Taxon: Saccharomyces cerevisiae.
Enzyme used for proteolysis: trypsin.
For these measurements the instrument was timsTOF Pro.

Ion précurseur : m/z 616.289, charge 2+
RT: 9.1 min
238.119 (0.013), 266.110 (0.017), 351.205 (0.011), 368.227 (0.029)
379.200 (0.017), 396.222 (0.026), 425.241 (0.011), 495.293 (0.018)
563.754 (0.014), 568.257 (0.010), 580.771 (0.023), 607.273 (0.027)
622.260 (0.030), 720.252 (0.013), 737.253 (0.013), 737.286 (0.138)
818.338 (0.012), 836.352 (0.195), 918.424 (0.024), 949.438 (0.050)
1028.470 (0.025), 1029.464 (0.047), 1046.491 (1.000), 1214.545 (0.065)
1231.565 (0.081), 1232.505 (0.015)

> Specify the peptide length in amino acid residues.
Peptide length = 11 residues.

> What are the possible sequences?
ANPLVDNC[Carbamidomethyl]NSK (99%)

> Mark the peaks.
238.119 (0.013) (n/a), 266.110 (0.017) (b(3)-NH3), 351.205 (0.011) (n/a), 368.227 (0.029) (a(4))
379.200 (0.017) (b(4)-NH3), 396.222 (0.026) (b(4)), 425.241 (0.011) (internal PLVD), 495.293 (0.018) (b(5))
563.754 (0.014) (n/a), 568.257 (0.010) (n/a), 580.771 (0.023) (y(10)²⁺), 607.273 (0.027) (n/a)
622.260 (0.030) (y(5)), 720.252 (0.013) (n/a), 737.253 (0.013) (n/a), 737.286 (0.138) (y(6))
818.338 (0.012) (y(7)-H2O), 836.352 (0.195) (y(7)), 918.424 (0.024) (n/a), 949.438 (0.050) (y(8))
1028.470 (0.025) (n/a), 1029.464 (0.047) (y(9)-NH3), 1046.491 (1.000) (y(9)), 1214.545 (0.065) (n/a)
1231.565 (0.081) (prec), 1232.505 (0.015) (n/a)

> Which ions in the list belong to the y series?
y5, y6, y7, y8, y9 and y10.

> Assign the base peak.
m/z 1046.491 is assigned as y(9), that is, the last 9 residues (PLVDNCNSK), charge 1+.